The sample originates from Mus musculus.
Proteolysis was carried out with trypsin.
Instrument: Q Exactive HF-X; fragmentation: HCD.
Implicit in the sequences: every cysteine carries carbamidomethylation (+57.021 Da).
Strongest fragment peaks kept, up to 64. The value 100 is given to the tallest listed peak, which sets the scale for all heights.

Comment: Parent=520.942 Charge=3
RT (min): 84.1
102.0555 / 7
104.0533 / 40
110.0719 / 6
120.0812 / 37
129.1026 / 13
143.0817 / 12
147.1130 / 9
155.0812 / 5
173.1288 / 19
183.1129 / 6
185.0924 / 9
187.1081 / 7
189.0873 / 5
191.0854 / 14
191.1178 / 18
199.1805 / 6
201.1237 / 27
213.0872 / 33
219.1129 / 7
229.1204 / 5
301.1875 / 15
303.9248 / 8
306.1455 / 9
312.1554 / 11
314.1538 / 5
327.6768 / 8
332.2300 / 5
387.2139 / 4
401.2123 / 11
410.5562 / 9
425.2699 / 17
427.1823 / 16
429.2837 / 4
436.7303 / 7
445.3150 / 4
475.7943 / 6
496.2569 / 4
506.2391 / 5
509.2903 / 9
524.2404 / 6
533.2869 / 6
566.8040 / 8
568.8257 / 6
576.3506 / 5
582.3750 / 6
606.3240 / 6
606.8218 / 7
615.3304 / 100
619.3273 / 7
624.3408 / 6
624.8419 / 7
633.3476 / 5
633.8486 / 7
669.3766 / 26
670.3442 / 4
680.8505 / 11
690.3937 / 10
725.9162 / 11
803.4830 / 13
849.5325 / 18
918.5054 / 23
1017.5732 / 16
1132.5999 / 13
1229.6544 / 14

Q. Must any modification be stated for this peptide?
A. No reportable modification.

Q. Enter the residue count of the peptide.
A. Residues: 14.

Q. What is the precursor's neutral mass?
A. Applying (m/z − 1.00728) × 3 yields 1559.804 Da.

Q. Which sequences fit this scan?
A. ISMPDVDLNFKGPK [99%]

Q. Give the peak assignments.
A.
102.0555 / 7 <unknown>
104.0533 / 40 <M immonium>
110.0719 / 6 <unknown>
120.0812 / 37 <F immonium>
129.1026 / 13 <y1-H2O+>
143.0817 / 12 <unknown>
147.1130 / 9 <y1+>
155.0812 / 5 <int GP>
173.1288 / 19 <a2+>
183.1129 / 6 <b2-H2O+>
185.0924 / 9 <int PD-CO>
187.1081 / 7 <unknown>
189.0873 / 5 <unknown>
191.0854 / 14 <unknown>
191.1178 / 18 <unknown>
199.1805 / 6 <unknown>
201.1237 / 27 <b2+>
213.0872 / 33 <int PD>
219.1129 / 7 <unknown>
229.1204 / 5 <int DL>
301.1875 / 15 <y3+>
303.9248 / 8 <unknown>
306.1455 / 9 <unknown>
312.1554 / 11 <int PDV>
314.1538 / 5 <b3-H2O+>
327.6768 / 8 <unknown>
332.2300 / 5 <unknown>
387.2139 / 4 <unknown>
401.2123 / 11 <unknown>
410.5562 / 9 <y11+++>
425.2699 / 17 <unknown>
427.1823 / 16 <int PDVD>
429.2837 / 4 <y4+>
436.7303 / 7 <unknown>
445.3150 / 4 <unknown>
475.7943 / 6 <unknown>
496.2569 / 4 <unknown>
506.2391 / 5 <unknown>
509.2903 / 9 <y9++>
524.2404 / 6 <unknown>
533.2869 / 6 <unknown>
566.8040 / 8 <y10++>
568.8257 / 6 <unknown>
576.3506 / 5 <y5+>
582.3750 / 6 <unknown>
606.3240 / 6 <y11-H2O++>
606.8218 / 7 <y11-NH3++>
615.3304 / 100 <y11++>
619.3273 / 7 <unknown>
624.3408 / 6 <unknown>
624.8419 / 7 <unknown>
633.3476 / 5 <unknown>
633.8486 / 7 <unknown>
669.3766 / 26 <unknown>
670.3442 / 4 <unknown>
680.8505 / 11 <y12++>
690.3937 / 10 <y6+>
725.9162 / 11 <unknown>
803.4830 / 13 <y7+>
849.5325 / 18 <unknown>
918.5054 / 23 <y8+>
1017.5732 / 16 <y9+>
1132.5999 / 13 <y10+>
1229.6544 / 14 <y11+>